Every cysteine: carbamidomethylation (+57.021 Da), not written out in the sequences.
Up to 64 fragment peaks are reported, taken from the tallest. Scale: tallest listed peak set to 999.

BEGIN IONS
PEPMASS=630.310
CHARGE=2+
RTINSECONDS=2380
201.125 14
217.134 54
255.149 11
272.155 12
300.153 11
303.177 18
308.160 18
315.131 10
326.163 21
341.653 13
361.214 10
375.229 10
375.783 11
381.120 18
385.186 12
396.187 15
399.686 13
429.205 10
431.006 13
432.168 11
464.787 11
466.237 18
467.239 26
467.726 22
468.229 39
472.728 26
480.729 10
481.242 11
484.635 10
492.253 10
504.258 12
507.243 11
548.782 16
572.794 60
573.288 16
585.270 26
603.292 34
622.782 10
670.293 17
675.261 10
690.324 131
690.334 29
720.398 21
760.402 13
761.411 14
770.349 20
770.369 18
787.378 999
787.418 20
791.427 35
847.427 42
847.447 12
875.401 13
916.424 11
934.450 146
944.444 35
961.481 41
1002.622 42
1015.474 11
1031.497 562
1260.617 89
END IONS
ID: DLPFPSHYQR
Match confidence: very high, 99%
PTMs: none
Formula: C58H82N16O16
Explained intensity: 68%
Backbone bonds with an ion: 8 of 9
Taxon: Bos taurus
Measured neutral mass: 1258.605 Da
Cleavage: one end was not made by the enzyme
Residues the ladder does not order: Q9-R10
Fragment matches: 303.18 y2 | 308.16 b3-H2O | 385.19 y6-H2O^2+ | 466.24 y3 | 467.73 y7^2+ | 507.24 y8-H2O^2+ | 572.79 y9^2+ | 603.29 y4 | 690.32 y5 | 770.35 y6-NH3 | 787.38 y6 | 934.45 y7 | 1031.50 y8

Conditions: Origin (species): Bos taurus. Protein digestion was performed with trypsin. Acquired on timsTOF.